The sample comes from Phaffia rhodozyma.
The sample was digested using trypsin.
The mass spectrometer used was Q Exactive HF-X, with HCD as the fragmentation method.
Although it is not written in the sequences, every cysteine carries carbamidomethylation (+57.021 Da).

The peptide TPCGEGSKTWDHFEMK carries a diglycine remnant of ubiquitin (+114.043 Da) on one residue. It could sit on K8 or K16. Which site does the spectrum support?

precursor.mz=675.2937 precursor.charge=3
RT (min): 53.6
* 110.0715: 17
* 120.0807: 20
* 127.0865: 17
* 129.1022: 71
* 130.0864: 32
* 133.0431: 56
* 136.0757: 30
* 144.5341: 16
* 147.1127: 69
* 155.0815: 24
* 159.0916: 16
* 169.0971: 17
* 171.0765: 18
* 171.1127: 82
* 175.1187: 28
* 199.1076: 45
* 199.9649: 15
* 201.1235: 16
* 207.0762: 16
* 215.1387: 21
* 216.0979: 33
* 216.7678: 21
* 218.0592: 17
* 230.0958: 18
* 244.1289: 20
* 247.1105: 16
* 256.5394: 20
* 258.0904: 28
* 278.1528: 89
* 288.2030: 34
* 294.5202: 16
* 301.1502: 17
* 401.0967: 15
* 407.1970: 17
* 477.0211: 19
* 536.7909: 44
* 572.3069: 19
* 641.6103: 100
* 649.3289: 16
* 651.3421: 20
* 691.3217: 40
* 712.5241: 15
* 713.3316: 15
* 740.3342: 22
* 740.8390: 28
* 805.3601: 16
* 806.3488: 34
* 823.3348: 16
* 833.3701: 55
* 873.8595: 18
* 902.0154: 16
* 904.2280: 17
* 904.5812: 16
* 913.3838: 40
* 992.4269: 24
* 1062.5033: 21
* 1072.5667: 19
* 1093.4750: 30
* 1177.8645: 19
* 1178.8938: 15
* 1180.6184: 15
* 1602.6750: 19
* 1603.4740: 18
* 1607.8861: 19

The site is K8: TPCGEGSK[GG]TWDHFEMK. The evidence from y1+ at 147.1127, y2+ at 278.1528 and y5+ at 691.3217 fits K8 and not K16.

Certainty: 99%
Fragment assignments:
m/z 147.11: y1+ +K
m/z 278.15: y2+ +M
m/z 407.20: y3+ +E
m/z 691.32: y5+ +HF
m/z 806.35: y6+ +D
m/z 992.43: y7+ +W
m/z 1093.48: y8+ +T
m/z 740.33: y11++ +GSK[GG]
m/z 833.37: y13++ +GE
m/z 913.38: y14++ +C
m/z 641.61: y15+++ +P
m/z 199.11: b2+ +TP
m/z 873.86: b14++
m/z 129.10: y1-H2O+
m/z 130.09: y1-NH3+
m/z 171.11: a2+
m/z 110.07: imm. H
m/z 120.08: imm. F
m/z 133.04: imm. C(cam)
m/z 159.09: imm. W
m/z 740.84: y11++ M+1